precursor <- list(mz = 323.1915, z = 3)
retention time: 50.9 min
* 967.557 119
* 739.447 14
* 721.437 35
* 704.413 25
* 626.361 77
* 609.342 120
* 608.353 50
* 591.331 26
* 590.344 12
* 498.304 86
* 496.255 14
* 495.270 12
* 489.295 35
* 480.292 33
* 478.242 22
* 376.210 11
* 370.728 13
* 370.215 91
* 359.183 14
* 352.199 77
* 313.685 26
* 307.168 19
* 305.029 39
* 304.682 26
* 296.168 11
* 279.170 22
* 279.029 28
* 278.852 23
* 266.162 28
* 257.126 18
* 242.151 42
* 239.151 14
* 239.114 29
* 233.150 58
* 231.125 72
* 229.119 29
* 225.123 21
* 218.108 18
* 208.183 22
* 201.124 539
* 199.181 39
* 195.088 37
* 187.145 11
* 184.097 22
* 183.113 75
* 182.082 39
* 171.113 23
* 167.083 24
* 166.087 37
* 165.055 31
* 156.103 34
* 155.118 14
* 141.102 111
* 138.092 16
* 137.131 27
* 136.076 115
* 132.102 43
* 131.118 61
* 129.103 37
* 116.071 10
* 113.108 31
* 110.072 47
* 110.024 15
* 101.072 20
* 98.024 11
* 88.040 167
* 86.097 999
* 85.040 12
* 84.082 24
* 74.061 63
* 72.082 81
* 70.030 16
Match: DLLQKHTL (prob. 99%)
Formula: C43H74N12O13
Calculated monoisotopic mass: 966.5498 Da
Precursor mass error: +2.9 ppm
Matched intensity: 65%
Bonds covered: 5 of 7
Source protein: Spectrin beta chain, non-erythrocytic 1 (SPTBN1, Q01082)
Protein's organism: Homo sapiens
Neutral mass: 966.553 Da
Stretches of unproven order: D1-L2, K5-H6
Fragment ions:
immonium T: 74.061
immonium K-NH3: 84.082
immonium L/I: 86.097
a1: 88.040
immonium Q: 101.072
immonium H: 110.072
y1: 132.102
a2: 201.124
b2: 229.119
y2: 233.150
HT internal: 239.114
LQ internal: 242.151
KH internal: 266.162
y5-H2O++: 304.682
y5++: 313.685
y3-H2O: 352.199
y4-H2O: 480.292
QKHT internal: 495.270
y4: 498.304
y5-H2O: 608.353
y5-NH3: 609.342
y5: 626.361
y6-H2O: 721.437
y6: 739.447
precursor: 967.557

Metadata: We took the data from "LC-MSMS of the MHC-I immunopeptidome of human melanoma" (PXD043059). The sample material stems from Homo sapiens. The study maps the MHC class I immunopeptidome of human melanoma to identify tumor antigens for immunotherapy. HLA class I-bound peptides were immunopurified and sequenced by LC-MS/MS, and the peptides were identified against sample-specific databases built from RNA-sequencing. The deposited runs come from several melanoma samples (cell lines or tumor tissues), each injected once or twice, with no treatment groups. Conditions of this sample: extract: MHC class I immunoprecipitated peptides. Undigested sample; no protease applied. The mass spectrometer was orbitrap.